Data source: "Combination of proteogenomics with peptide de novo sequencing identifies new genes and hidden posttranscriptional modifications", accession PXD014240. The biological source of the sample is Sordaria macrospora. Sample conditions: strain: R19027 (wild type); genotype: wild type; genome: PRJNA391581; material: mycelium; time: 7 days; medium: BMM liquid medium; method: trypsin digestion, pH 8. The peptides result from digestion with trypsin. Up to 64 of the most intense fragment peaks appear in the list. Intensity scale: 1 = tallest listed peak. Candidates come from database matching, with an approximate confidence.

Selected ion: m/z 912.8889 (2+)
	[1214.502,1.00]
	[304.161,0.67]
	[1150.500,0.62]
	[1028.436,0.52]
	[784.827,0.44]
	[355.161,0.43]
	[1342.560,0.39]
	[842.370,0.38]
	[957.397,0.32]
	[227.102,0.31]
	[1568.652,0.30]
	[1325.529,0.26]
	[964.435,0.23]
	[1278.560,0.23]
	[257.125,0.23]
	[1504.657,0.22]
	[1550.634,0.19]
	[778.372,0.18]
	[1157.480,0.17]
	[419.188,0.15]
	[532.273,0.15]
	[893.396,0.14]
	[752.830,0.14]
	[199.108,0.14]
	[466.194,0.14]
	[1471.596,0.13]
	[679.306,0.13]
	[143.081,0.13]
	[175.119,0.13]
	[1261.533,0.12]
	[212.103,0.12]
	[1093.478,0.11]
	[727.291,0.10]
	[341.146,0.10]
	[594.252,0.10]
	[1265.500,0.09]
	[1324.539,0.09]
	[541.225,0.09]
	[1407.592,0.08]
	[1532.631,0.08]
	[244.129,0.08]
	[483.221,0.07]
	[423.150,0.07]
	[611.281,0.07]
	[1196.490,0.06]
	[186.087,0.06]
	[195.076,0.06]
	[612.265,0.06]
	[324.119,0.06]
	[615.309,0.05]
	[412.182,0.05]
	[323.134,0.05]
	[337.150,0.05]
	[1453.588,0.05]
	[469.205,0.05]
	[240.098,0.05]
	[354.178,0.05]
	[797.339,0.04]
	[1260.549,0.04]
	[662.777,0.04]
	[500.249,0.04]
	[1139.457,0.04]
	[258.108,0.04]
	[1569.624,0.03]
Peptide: AANPEQGEADYM[Oxidation]LDER (99%)
Modifications: oxidation on M12
Chemical formula: C74H113N21O31S
Theoretical neutral mass: 1823.7632 Da
Mass error: +0.0 ppm
Intensity explained: 93%
Protein: Golgi SNAP receptor complex member 1 (SMACR_04363, A0A8S9A498)
Protein positions: 131-146
Protein's organism: Sordaria macrospora
Peak assignments:
143.081  b2+
175.119  y1+
186.087  AN internal
199.108  PE-CO internal
212.103  NP internal
227.102  PE internal
240.098  b3-NH3+
257.125  b3+
258.108  EQ internal
304.161  y2+
323.134  NPE-H2O internal
337.150  b4-NH3+
341.146  NPE internal
354.178  b4+
355.161  PEQ internal
412.182  ANPE internal
419.188  y3+
466.194  b5-NH3+
469.205  NPEQ internal
483.221  b5+
532.273  y4+
541.225  PEQGE internal
594.252  b6-NH3+
611.281  b6+
612.265  PEQGEA internal
615.309  y5-CH4SO+
662.777  y11-H2O++
679.306  y5+
727.291  y12-H2O++
752.830  y13-CH4SO++
778.372  y6-CH4SO+
784.827  y13++
797.339  b8+
842.370  y6+
893.396  y7-CH4SO+
957.397  y7+
964.435  y8-CH4SO+
1028.436  y8+
1093.478  y9-CH4SO+
1139.457  y9-H2O+
1150.500  y10-CH4SO+
1157.480  y9+
1196.490  y10-H2O+
1214.502  y10+
1278.560  y11-CH4SO+
1324.539  y11-H2O+
1325.529  y11-NH3+
1342.560  y11+
1453.588  y12-H2O+
1471.596  y12+
1504.657  y13-CH4SO+
1550.634  y13-H2O+
1568.652  y13+